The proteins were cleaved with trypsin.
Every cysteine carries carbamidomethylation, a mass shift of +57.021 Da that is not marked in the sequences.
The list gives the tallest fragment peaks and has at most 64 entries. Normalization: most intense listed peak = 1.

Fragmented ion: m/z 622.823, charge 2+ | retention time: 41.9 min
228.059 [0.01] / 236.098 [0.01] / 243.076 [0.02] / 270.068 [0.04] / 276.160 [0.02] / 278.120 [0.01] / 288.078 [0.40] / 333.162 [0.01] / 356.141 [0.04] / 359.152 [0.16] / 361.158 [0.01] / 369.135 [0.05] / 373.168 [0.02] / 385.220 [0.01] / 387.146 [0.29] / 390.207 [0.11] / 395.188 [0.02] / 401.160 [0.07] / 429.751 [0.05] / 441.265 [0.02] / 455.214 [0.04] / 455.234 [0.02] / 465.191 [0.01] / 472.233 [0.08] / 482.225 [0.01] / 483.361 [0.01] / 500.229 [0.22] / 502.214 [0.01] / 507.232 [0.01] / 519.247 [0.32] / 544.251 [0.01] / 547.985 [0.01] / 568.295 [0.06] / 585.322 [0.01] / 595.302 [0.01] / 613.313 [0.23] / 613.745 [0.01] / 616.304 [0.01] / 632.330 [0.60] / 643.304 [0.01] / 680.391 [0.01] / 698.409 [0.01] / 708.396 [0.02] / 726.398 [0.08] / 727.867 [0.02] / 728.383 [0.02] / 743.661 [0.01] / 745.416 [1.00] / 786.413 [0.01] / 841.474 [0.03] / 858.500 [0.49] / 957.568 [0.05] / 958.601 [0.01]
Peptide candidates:
- DGDVILLENTR, probability 0.99
Mods: none; Elemental formula: C52H89N15O20; Calculated monoisotopic mass: 1243.6408 Da; Intensity explained: 89%; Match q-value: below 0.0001; Measured neutral mass: 1243.631 Da; Residues whose order the peaks leave open: D1-D3, T10-R11
Fragment assignments: 270.068 b3-H2O | 276.160 y2 | 288.078 b3 | 359.152 a4 | 369.135 b4-H2O | 387.146 b4 | 390.207 y3 | 429.751 y7²⁺ | 441.265 internal DVIL | 472.233 a5 | 482.225 b5-H2O | 500.229 b5 | 502.214 y4-NH3 | 519.247 y4 | 585.322 a6 | 595.302 b6-H2O | 613.313 b6 | 632.330 y5 | 708.396 b7-H2O | 726.398 b7 | 728.383 y6-NH3 | 745.416 y6 | 841.474 y7-NH3 | 858.500 y7 | 957.568 y8